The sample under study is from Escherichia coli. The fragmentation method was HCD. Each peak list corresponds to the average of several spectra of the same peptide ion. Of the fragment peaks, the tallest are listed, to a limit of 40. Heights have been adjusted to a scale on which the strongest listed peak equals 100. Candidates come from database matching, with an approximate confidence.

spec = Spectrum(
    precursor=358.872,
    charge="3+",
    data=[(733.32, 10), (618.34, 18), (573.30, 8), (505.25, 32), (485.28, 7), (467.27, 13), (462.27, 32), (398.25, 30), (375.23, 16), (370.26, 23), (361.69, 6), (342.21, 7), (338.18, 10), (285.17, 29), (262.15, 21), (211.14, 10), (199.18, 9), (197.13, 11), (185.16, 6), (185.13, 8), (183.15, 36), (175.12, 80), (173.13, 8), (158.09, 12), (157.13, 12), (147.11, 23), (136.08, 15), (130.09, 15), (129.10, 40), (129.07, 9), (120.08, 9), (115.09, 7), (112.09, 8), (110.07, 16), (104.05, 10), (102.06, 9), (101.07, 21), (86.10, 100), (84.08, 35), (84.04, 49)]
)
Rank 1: RAGLSQSLSR
Certainty: near certain
Elemental formula: C43H79N17O15
Monoisotopic mass: 1073.5942 Da
Share of listed intensity explained: 56%
From protein: Type IV methyl-directed restriction enzyme EcoKMrr (mrr, P24202)
Location: 68-77
Taxon: Escherichia coli
Residues whose order the peaks leave open: R1-G3
Labelled peaks:
Q-17 immonium: 84.04
L/I immonium: 86.10
Q immonium: 101.07
R-17 immonium: 112.09
internal AG: 129.07
y1-17: 158.09
y1: 175.12
y2: 262.15
b3: 285.17
a4: 370.26
y3: 375.23
b4: 398.25
y4: 462.27
b5-18: 467.27
b5: 485.28
y5-17: 573.30